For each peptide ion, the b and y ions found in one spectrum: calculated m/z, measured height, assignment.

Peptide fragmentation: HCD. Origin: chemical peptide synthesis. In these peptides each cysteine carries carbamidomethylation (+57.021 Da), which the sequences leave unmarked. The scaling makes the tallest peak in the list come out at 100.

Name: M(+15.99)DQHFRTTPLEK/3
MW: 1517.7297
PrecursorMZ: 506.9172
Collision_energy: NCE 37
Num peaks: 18
147.113 100 y(1)
263.070 13 b(2)
276.155 39 y(2)
391.128 14 b(3)
416.182 9 b(6)(2+)
422.748 9 y(7)(2+)
466.706 9 b(7)(2+)
486.292 41 y(4)
496.282 40 y(8)(2+)
517.230 32 b(8)(2+)
528.187 7 b(4)
564.812 46 y(9)(2+)
622.298 11 b(10)(2+)
628.841 16 y(10)(2+)
686.354 16 y(11)(2+)
688.388 12 y(6)
991.557 7 y(8)
1033.452 12 b(8)

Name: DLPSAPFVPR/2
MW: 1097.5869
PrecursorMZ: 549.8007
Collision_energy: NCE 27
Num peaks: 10
229.118 4 b(2)
272.172 3 y(2)
308.184 2 y(5)(2+)
343.703 3 y(6)(2+)
435.745 100 y(8)(2+)
484.240 1 b(5)
615.361 28 y(5)
686.398 7 y(6)
773.430 9 y(7)
870.483 16 y(8)

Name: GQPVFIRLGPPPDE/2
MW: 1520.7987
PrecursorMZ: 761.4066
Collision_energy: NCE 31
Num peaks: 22
148.060 2 y(1)
186.087 46 b(2)
283.140 9 b(3)
360.140 10 y(3)
382.208 5 b(4)
457.193 47 y(4)
529.277 4 b(5)
554.246 41 y(5)
570.806 2 y(10)(2+)
581.840 1 b(11)(2+)
611.267 9 y(6)
642.361 2 b(6)
668.867 39 y(12)(2+)
724.351 5 y(7)
798.462 9 b(7)
911.546 5 b(8)
968.568 18 b(9)
993.536 46 y(9)
1065.620 6 b(10)
1140.605 100 y(10)
1239.673 19 y(11)
1336.726 83 y(12)

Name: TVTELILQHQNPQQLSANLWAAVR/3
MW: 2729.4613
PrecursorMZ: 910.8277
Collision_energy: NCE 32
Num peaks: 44
175.119 17 y(1)
201.123 36 b(2)
274.187 7 y(2)
302.171 10 b(3)
345.224 11 y(3)
416.262 21 y(4)
431.214 21 b(4)
544.298 19 b(5)
602.341 35 y(5)
657.382 11 b(6)
687.872 1 b(12)(2+)
715.425 13 y(6)
727.399 17 y(13)(2+)
751.902 1 b(13)(2+)
770.466 3 b(7)
815.931 5 b(14)(2+)
829.468 31 y(7)
848.450 4 y(15)(2+)
872.473 3 b(15)(2+)
898.524 2 b(8)
900.505 36 y(8)
916.979 12 y(16)(2+)
981.009 3 y(17)(2+)
987.537 100 y(9)
1035.583 6 b(9)
1037.551 11 y(18)(2+)
1065.071 2 b(19)(2+)
1094.093 8 y(19)(2+)
1100.621 54 y(10)
1150.635 4 y(20)(2+)
1163.642 11 b(10)
1193.629 2 b(21)(2+)
1215.156 2 y(21)(2+)
1228.680 41 y(11)
1265.680 9 y(22)(2+)
1277.685 38 b(11)
1278.682 26 b(23)(2+)
1356.738 6 y(12)
1453.791 28 y(13)
1502.796 4 b(13)
1567.834 10 y(14)
1630.855 2 b(14)
1695.893 4 y(15)
1832.951 2 y(16)

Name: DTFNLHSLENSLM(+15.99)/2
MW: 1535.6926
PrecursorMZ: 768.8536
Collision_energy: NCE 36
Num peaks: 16
166.053 100 y(1)
217.082 5 b(2)
279.137 22 y(2)
364.150 1 b(3)
366.169 3 y(3)
408.188 2 b(7)(2+)
478.193 5 b(4)
480.212 1 y(4)
591.277 5 b(5)
629.789 3 b(11)(2+)
728.336 10 b(6)
815.368 7 b(7)
928.452 4 b(8)
1057.495 7 b(9)
1171.538 4 b(10)
1258.570 3 b(11)

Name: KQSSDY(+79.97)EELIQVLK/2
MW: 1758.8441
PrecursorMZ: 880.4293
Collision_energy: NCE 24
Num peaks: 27
147.113 21 y(1)
257.161 27 b(2)
260.197 39 y(2)
344.193 9 b(3)
359.265 30 y(3)
487.324 60 y(4)
524.187 6 b(8)(2+)
546.252 36 b(5)
580.729 23 b(9)(2+)
600.408 23 y(5)
637.271 24 b(10)(2+)
701.300 75 b(11)(2+)
713.492 21 y(6)
750.835 60 b(12)(2+)
807.377 47 b(13)(2+)
816.382 100 y(13)(2+)
842.535 8 y(7)
918.324 9 b(7)
1047.367 21 b(8)
1160.451 37 b(9)
1214.607 45 y(9)
1273.535 88 b(10)
1401.593 32 b(11)
1416.666 25 y(11)
1500.662 29 b(12)
1503.698 72 y(12)
1613.746 27 b(13)

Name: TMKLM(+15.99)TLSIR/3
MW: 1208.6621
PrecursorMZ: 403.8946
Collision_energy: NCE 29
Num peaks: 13
175.119 31 y(1)
233.095 5 b(2)
288.203 11 y(2)
375.235 100 y(3)
474.274 10 b(4)
488.319 31 y(4)
489.294 64 y(8)(2+)
554.815 43 y(9)(2+)
589.367 28 y(5)
621.310 5 b(5)
722.358 3 b(6)
736.402 26 y(6)
849.486 25 y(7)

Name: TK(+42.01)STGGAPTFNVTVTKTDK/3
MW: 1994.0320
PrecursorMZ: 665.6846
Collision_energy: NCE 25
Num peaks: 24
147.113 1 y(1)
272.160 28 b(2)
359.193 7 b(3)
363.187 1 y(3)
396.727 1 y(7)(2+)
503.282 2 y(9)(2+)
576.817 2 y(10)(2+)
592.330 3 y(5)
602.304 3 b(12)(2+)
645.320 5 b(7)
675.867 14 y(12)(2+)
691.398 3 y(6)
711.385 2 y(13)(2+)
739.896 5 y(14)(2+)
768.407 16 y(15)(2+)
792.446 12 y(7)
818.931 21 y(16)(2+)
843.421 2 b(9)
862.447 100 y(17)(2+)
891.515 3 y(8)
1005.557 4 y(9)
1104.532 2 b(11)
1152.626 2 y(10)
1350.726 5 y(12)

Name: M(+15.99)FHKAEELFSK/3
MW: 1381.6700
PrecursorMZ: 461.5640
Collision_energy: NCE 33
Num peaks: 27
147.113 66 y(1)
191.110 2 y(3)(2+)
234.145 100 y(2)
247.652 4 y(4)(2+)
280.636 3 b(4)(2+)
295.111 15 b(2)
316.155 4 b(5)(2+)
380.676 5 b(6)(2+)
381.213 78 y(3)
412.213 1 y(7)(2+)
432.170 13 b(3)
445.197 11 b(7)(2+)
476.261 20 y(8)(2+)
494.297 38 y(4)
501.739 14 b(8)(2+)
544.790 70 y(9)(2+)
560.265 7 b(4)
575.273 2 b(9)(2+)
618.325 15 y(10)(2+)
623.340 56 y(5)
631.302 4 b(5)
752.383 18 y(6)
760.345 4 b(6)
823.420 31 y(7)
889.387 10 b(7)
951.515 17 y(8)
1002.471 6 b(8)

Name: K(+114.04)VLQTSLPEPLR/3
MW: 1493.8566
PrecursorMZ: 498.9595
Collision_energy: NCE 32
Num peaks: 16
175.119 4 y(1)
292.182 2 b(4)(2+)
306.179 29 y(5)(2+)
342.214 3 b(2)
362.721 1 y(6)(2+)
385.256 30 y(3)
455.298 6 b(3)
514.298 6 y(4)
583.356 5 b(4)
611.351 100 y(5)
684.404 3 b(5)
724.435 6 y(6)
771.436 13 b(6)
811.467 2 y(7)
884.520 3 b(7)
912.515 1 y(8)